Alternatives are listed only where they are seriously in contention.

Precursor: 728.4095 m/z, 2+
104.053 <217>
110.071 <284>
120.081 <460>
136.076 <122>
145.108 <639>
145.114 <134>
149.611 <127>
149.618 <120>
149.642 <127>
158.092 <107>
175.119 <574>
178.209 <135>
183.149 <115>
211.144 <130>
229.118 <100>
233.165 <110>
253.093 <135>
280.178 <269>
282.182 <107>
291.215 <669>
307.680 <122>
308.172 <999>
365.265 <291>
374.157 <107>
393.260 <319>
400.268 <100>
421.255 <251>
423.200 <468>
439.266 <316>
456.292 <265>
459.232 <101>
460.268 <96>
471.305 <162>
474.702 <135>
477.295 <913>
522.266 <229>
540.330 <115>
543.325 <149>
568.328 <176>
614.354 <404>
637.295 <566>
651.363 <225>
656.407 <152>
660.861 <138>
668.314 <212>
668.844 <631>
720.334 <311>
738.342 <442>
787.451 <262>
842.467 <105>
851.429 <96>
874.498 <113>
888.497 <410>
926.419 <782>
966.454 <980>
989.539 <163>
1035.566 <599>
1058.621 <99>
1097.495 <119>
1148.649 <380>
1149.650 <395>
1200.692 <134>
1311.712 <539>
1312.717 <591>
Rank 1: (itraq4)-YIFTMLSPLAR [very strong, 99%]
Modifications: an iTRAQ 4-plex tag on the N-terminus
Formula: C66[13C]3H110N15[15N]O16S
Calculated monoisotopic mass: 1454.8077 Da
Explained intensity: 40%
Cleavages seen: 8 of 10
Organism: Mus musculus
Observed mass: 1454.804 Da
Marked peaks:
104.053,imm. M
120.081,imm. F
136.076,imm. Y
145.108,intact tag
158.092,y1-NH3
175.119,y1
280.178,a1
282.182,int PLA
308.172,b1
393.260,a2
421.255,b2
439.266,y4-NH3
456.292,y4
540.330,a3
543.325,y5
568.328,b3
651.363,b4-H2O
656.407,y6
787.451,y7
888.497,y8
1035.566,y9
1148.649,y10
1149.650,y10 13C

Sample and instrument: The material is from Mus musculus. Conditions of this sample: material: sperm; itraq mix: Cmtm4 knockout and wild type. The proteins were cleaved with trypsin. Instrument: Q Exactive.